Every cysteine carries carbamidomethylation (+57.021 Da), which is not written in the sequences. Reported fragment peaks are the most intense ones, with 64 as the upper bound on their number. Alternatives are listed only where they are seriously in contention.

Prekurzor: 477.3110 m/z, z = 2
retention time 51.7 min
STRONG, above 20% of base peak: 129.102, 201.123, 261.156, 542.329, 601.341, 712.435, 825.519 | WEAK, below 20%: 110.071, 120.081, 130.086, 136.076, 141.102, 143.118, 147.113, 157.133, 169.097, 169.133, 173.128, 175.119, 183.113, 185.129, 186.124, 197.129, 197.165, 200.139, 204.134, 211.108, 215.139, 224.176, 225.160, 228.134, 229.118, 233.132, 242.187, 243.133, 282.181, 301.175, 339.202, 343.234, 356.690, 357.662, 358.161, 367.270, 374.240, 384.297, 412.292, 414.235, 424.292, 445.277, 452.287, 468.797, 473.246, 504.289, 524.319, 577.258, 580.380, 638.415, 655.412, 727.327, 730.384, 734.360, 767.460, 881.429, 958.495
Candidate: KLGIPAIGGK
Reliability: secure, 99%
Modifications: none
Chemical formula: C44H80N12O11
Mass error: +0.5 ppm
Share of listed intensity explained: 57%
Bonds covered: 9 of 9
Matched peaks: 129.10 = y1-H2O; 130.09 = y1-NH3; 147.11 = y1; 186.12 = y2-H2O; 204.13 = y2; 224.18 = b2-H2O; 225.16 = b2-NH3; 242.19 = b2; 261.16 = y3; 282.18 = b3-NH3; 339.20 = internal-GIPA; 374.24 = y4; 384.30 = a4; 412.29 = b4; 445.28 = y5; 468.80 = parent-NH3 2+; 542.33 = y6; 580.38 = b6; 655.41 = y7; 712.44 = y8; 825.52 = y9
Likely also present: LNIEDIEPSNRK, 3+, precursor 476.59. Ions: 228.13 = b2; 504.29 = y4; 601.34 = y5; 730.38 = y6; 958.50 = y8

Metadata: enzyme=trypsin. The mass spectrometer used was Orbitrap Exploris 480, with HCD as the fragmentation method.